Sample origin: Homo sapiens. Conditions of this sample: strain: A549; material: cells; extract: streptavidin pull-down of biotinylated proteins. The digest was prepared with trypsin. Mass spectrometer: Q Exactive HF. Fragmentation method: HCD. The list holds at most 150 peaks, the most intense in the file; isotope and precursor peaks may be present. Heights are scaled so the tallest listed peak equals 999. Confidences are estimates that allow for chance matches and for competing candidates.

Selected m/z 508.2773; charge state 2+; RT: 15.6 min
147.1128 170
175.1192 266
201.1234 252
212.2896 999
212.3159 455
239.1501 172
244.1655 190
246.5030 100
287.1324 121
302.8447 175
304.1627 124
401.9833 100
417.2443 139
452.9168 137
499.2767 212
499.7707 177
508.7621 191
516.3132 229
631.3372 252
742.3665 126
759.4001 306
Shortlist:
1. QKQDVIER: 90%
Elemental formula: C42H74N14O15 | Calculated mass: 1014.5458 Da | Precursor error: -5.7 ppm | Backbone bonds with an ion: 6 of 7 | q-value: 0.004 | Protein match: Structural maintenance of chromosomes protein 5 (SMC5, Q8IY18) | Neutral mass: 1014.540 Da
Fragment matches: y1 (175.12) | b2-H2O (239.15) | y2-NH3 (287.13) | y2 (304.16) | y3 (417.24) | prec-H2O(2+) (499.28) | prec-NH3(2+) (499.77) | y4 (516.31) | y5 (631.34) | y6-NH3 (742.37) | y6 (759.40)